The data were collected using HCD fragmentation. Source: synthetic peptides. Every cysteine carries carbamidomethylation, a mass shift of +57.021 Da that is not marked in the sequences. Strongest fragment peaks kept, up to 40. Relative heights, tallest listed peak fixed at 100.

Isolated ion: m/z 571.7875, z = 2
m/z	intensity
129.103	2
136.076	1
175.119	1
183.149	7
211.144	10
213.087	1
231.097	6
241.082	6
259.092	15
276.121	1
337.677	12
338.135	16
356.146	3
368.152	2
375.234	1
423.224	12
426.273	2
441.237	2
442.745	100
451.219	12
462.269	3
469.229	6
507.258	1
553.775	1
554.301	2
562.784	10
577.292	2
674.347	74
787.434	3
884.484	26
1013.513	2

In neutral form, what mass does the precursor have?
With 1.00728 as the proton mass, (m/z − 1.00728) × 2 = 1141.560 Da.

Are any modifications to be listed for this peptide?
No reportable modification.

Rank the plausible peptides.
* EEPLPDSSLR (secure, 99%)

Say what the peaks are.
442.745 is y8^2; 674.347 is y6; 884.484 is y8; 338.135 is b3-H2O; 259.092 is b2; 337.677 is y6^2; 423.224 is int PLPD; 451.219 is b4-H2O; 211.144 is int PL; 562.784 is precursor-H2O^2; 183.149 is int PL-CO; 231.097 is a2; 469.229 is b4; 241.082 is b2-H2O; 356.146 is b3; 787.434 is y7; 462.269 is y4; 441.237 is a4; 577.292 is y5; 375.234 is y3; 213.087 is int PD; 175.119 is y1